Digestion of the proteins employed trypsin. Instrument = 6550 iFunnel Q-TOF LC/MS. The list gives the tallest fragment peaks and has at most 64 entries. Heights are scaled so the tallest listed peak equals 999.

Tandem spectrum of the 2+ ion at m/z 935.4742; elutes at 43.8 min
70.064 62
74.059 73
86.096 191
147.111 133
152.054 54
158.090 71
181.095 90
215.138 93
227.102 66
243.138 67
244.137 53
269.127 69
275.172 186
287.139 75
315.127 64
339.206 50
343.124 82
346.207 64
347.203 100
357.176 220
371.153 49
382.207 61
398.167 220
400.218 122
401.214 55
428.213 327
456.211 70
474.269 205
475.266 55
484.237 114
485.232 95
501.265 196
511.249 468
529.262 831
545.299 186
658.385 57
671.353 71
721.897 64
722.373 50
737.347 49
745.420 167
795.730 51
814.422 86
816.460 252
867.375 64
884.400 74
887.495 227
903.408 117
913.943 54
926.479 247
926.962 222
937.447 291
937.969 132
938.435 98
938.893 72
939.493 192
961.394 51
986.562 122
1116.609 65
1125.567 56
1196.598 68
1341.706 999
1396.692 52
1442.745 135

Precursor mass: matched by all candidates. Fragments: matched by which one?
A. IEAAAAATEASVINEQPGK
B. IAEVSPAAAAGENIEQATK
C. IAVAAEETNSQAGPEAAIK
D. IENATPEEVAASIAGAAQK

D; IENATPEEVAASIAGAAQK.

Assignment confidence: secure
Identified fragments: y14 (1341.706) | b5 (529.262) | b5-H2O (511.249) | b4 (428.213) | y9 (816.460) | prec-H2O(2+) (926.479) | y10 (887.495) | prec-NH3(2+) (926.962) | b3 (357.176) | y5 (474.269) | a5 (501.265) | imm(L/I) (86.096) | y2 (275.172) | y6 (545.299) | y8 (745.420) | y15 (1442.745) | y1 (147.111) | y11 (986.562) | y4-NH3 (400.218) | a2 (215.138) | y17(2+) (814.422) | b8 (884.400) | imm(T) (74.059) | y14(2+) (671.353) | b2 (243.138) | internal-PE (227.102) | b8-NH3 (867.375) | y3 (346.207) | internal-ENA (315.127) | imm(P) (70.064) | y7 (658.385) | b14 (1396.692) | b7-H2O (737.347)